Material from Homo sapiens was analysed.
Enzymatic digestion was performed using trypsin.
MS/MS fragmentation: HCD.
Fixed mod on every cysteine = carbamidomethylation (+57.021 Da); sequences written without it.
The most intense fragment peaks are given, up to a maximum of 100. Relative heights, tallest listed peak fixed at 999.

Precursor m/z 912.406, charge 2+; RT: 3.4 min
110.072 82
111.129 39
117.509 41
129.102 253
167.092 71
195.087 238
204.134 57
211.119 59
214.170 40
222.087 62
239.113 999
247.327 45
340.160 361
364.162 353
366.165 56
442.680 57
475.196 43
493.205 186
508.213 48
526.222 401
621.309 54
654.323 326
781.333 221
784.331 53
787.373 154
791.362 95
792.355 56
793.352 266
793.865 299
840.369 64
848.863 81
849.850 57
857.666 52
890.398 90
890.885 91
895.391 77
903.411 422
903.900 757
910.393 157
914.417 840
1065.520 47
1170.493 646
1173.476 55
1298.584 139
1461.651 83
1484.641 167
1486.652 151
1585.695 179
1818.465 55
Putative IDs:
1. THTGEKPYECKECGK, probability 0.70
2. THTGEKPYECKQ[Deamidated]CGK, probability 0.20
Different peptides fit this precursor.
Measured neutral mass: 1822.797 Da
Fragment assignments for the leading candidate:
m/z 204.134: y2
m/z 364.162: y3
m/z 493.205: y4
m/z 621.309: y5
m/z 781.333: y6
m/z 1170.493: y9
m/z 1298.584: y10
m/z 1484.641: y12
m/z 1585.695: y13
m/z 793.352: y13²⁺
m/z 239.113: b2
m/z 340.160: b3
m/z 526.222: b5
m/z 654.323: b6
m/z 129.102: y1-H2O
m/z 475.196: y4-H2O
m/z 508.213: b5-H2O
m/z 211.119: a2
m/z 903.411: prec-H2O²⁺
m/z 903.900: prec-NH3²⁺
m/z 110.072: imm(H)